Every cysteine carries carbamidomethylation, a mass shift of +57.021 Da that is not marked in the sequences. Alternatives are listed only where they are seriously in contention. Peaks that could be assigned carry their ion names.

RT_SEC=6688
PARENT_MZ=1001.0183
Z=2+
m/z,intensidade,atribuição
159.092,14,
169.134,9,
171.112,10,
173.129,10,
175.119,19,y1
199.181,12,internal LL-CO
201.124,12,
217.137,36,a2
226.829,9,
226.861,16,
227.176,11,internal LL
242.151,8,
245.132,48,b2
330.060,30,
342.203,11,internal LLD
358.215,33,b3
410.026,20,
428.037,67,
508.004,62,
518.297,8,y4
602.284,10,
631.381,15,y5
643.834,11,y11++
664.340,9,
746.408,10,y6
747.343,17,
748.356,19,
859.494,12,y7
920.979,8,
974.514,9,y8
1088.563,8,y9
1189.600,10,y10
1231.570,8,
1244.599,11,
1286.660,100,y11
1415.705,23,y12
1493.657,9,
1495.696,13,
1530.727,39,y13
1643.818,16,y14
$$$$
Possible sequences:
1) MLLLDEPTNDLDIETLR 99%
Modified residues: none
Calculated mass: 2000.0136 Da
Share of listed intensity explained: 54%
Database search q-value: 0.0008
Protein: Energy-dependent translational throttle protein EttA (ettA, P0A9W4)
Protein positions: 465-481
Cleavage: one end was not made by the enzyme
Stretches of unproven order: M1-L2, E14-L16

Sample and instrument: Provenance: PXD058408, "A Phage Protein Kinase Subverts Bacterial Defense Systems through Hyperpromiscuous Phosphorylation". The analysed material came from Escherichia coli. Experimental condition: material: cells. Digestion: trypsin. Spectra were acquired by HCD fragmentation.